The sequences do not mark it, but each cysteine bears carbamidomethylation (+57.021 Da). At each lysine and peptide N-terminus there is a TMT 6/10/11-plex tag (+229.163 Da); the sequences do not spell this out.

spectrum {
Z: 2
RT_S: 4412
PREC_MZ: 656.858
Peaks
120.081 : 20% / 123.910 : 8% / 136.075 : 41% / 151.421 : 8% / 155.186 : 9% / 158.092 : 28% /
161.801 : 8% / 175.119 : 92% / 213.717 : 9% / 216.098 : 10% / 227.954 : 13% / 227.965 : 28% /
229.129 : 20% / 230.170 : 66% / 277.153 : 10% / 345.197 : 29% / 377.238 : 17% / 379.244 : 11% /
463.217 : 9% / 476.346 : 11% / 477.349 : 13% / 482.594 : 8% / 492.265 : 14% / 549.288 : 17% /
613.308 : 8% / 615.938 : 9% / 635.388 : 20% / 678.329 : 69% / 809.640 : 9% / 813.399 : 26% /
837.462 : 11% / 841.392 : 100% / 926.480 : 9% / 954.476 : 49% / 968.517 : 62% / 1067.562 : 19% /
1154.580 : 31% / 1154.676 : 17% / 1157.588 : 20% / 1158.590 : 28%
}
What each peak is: 175.119 -> y1+; 635.388 -> y5+; 968.517 -> y8+; 345.197 -> b1+; 492.265 -> b2+; 549.288 -> b3+; 678.329 -> b4+; 841.392 -> b5+; 954.476 -> b6+; 1067.562 -> b7+; 158.092 -> y1-NH3+; 229.129 -> y2-NH3+; 813.399 -> a5+; 926.480 -> a6+; 277.153 -> internal YL; 463.217 -> internal GEYL; 120.081 -> immonium F; 136.075 -> immonium Y; 230.170 -> cleaved tag
Match: DFGEYLLAR
Probability: 0.99
Competing matches: n/a
Formula: C58[13C]4H94N13[15N]O17
Monoisotopic mass: 1311.7026 Da
Share of listed intensity explained: 71%
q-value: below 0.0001
From protein: Muscle-specific protein 300 kDa (Msp300, M9MRD1)
Species: Drosophila melanogaster
Order not shown by the fragments: none

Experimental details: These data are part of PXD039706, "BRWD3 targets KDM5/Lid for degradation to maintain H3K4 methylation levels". In terms of species, the sample is from Drosophila melanogaster. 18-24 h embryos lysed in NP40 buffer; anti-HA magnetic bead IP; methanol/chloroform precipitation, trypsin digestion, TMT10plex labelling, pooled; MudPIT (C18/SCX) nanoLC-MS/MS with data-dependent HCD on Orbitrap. Conditions of this sample: material: embryos; time: 18-24 h after egg laying; extract: anti-HA immunoprecipitation; mixed conditions: BRWD3-HA IP and Oregon-R control IP, 3 replicates each. The peptides result from digestion with trypsin. Acquisition: HCD on Orbitrap Fusion.